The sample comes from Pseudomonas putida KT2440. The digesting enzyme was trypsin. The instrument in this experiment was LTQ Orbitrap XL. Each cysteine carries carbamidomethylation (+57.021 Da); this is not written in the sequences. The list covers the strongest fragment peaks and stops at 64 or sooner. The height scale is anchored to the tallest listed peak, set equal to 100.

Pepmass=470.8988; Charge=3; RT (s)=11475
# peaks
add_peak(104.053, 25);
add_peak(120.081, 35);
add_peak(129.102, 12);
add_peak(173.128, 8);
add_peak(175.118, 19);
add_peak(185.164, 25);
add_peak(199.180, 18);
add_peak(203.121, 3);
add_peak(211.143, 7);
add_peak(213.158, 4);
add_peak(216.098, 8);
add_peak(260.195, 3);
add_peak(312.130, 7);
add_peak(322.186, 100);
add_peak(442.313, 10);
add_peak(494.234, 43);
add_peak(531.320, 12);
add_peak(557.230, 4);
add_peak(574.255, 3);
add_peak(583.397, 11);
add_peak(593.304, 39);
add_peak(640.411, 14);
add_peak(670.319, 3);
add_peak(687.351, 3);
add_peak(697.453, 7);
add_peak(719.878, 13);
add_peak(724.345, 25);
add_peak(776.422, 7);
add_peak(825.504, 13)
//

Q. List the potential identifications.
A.
* TNNPFIMVGDFR	0.99

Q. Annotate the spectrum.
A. y2 322.19; y4 494.23; y5 593.30; imm F 120.08; imm M 104.05; y6 724.35; y1 175.12; b2 216.10; b3-H2O 312.13; b5-NH3 557.23; b5 574.26; b6-NH3 670.32; b6 687.35

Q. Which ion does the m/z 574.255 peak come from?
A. The ion at m/z 574.255 is b5, corresponding to the first 5 residues (TNNPF), charge 1+.

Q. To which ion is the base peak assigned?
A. For m/z 322.186, the assignment is y2: the last 2 residues (FR), charge 1+.

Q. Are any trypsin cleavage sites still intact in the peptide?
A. Zero missed sites.

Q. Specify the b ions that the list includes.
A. b2, b5 and b6.